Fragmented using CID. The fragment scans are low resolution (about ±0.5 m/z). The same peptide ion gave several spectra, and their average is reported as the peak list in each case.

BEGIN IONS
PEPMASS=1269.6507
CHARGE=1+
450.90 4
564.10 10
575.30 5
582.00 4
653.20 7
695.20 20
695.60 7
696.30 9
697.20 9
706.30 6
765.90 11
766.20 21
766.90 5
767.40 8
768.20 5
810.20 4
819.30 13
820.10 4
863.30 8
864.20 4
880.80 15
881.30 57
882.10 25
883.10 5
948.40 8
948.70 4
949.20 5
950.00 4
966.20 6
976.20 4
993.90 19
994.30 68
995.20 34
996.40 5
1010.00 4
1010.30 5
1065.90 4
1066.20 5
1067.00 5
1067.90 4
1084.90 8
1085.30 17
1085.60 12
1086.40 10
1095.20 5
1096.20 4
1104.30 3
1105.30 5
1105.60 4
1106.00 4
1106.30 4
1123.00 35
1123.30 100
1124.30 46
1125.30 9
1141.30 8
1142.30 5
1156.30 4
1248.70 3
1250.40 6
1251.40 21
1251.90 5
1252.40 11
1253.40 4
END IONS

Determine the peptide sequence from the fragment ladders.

In neutral form, the 1+ precursor at m/z 1269.6507 has a mass of 1268.643 Da.

y series, read from the C-terminus, beginning at water plus a proton (19.018):
y? 819.30: +800.28 = a gap, not read here
y? 948.40: +129.10 = E
y? 1085.30: +136.90 = H
Gap from the last y ion to MH+: 184.35 = tentatively A + L/I, or P + S, order unknown

From a start of one proton (1.007), the b ions read from the N-terminal end:
b? 564.10: +563.09 = a gap, not read here
b? 695.20: +131.10 = M
b? 766.20: +71.00 = A
b? 881.30: +115.10 = D
b? 994.30: +113.00 = L/I
b? 1123.30: +129.00 = E
Gap from the last b ion to MH+ - H2O: 128.34 = K/Q

Across the two ladders, b 564.10 to the complement of y 819.30: 112.74 = L/I

Reading, N- to C-terminus: [gap 184.35]HELMADLE(K/Q) (unresolved stretches are given as masses). Each L may be isoleucine.

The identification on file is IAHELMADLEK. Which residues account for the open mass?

The gap of 184.35 is IA, calculated 184.121.
Total: 1268.643 Da calculated, 1268.643 Da from the precursor.

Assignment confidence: near certain, 99%
Fragment matches:
y7: 819.30
y8: 948.40
y9: 1085.30
b5: 564.10
b6: 695.20
b7: 766.20
b8: 881.30
b9: 994.30
b10: 1123.30
precursor-H2O: 1251.40
b9 isotope: 995.20
b10 isotope: 1124.30